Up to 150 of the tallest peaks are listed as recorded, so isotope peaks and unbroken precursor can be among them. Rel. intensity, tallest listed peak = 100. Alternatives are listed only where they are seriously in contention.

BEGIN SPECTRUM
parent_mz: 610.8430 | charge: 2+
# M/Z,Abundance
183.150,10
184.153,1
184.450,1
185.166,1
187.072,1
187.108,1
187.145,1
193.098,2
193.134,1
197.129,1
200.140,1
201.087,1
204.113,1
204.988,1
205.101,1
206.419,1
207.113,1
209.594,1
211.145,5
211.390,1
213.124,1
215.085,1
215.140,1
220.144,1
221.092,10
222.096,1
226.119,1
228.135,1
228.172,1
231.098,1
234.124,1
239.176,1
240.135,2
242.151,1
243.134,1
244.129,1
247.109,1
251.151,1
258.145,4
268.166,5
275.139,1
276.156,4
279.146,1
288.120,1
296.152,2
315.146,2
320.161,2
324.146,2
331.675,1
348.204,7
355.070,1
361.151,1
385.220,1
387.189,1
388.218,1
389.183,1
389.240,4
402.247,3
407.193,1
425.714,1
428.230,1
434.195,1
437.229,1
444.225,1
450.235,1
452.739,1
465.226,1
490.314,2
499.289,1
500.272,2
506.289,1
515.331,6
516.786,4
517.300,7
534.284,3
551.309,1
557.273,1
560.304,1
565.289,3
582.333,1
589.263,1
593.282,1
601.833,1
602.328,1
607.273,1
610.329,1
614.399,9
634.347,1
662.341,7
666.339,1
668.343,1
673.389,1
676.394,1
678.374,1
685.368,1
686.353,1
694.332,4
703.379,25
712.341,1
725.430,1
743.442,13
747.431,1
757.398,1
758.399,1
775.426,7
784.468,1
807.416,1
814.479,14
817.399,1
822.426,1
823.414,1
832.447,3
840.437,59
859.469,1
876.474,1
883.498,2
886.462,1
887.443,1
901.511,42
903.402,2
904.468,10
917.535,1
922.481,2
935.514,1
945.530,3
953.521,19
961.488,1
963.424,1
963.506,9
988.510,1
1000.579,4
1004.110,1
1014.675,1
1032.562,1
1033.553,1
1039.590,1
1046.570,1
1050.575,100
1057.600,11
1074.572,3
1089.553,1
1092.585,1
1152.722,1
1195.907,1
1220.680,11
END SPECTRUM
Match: GLPLHWQLEK, very strong
Mods: none
Formula: C58H89N15O14
Precursor mass error: +0.1 ppm
Matched intensity: 61%
Cleavages seen: 9 of 9
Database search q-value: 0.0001
Taxon: Saccharomyces cerevisiae
Observed mass: 1219.671 Da
Order taken from the database: none
Explained peaks: 276.16 y2 | 389.24 y3 | 517.30 y4 | 703.38 y5 | 840.44 y6 | 953.52 y7 | 1050.58 y8 | 582.33 y9++ | 268.17 b3 | 832.45 b7 | 945.53 b8 | 1074.57 b9 | 258.15 y2-H2O | 499.29 y4-H2O | 500.27 y4-NH3 | 685.37 y5-H2O | 686.35 y5-NH3 | 822.43 y6-H2O | 823.41 y6-NH3 | 935.51 y7-H2O | 1032.56 y8-H2O | 516.79 y8-H2O++ | 917.54 a8 | 601.83 parent-H2O++ | 1220.68 parent | 183.15 internal LP-CO | 211.15 internal LP | 215.14 internal LE-CO | 242.15 internal QL | 243.13 internal LE | 251.15 internal LH | 296.15 internal HW-CO | 315.15 internal WQ | 324.15 internal HW | 348.20 internal PLH | 428.23 internal WQL | 437.23 internal LHW | 534.28 internal PLHW | 557.27 internal WQLE | 565.29 internal LHWQ | 662.34 internal PLHWQ | 775.43 internal PLHWQL | 184.15 internal LP-CO iso1

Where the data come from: The sample was obtained from Saccharomyces cerevisiae. Digestion: trypsin. Note that the instrument was Orbitrap Fusion Lumos. Where isotope peaks gave a fragment's charge, it was converted to its singly charged m/z.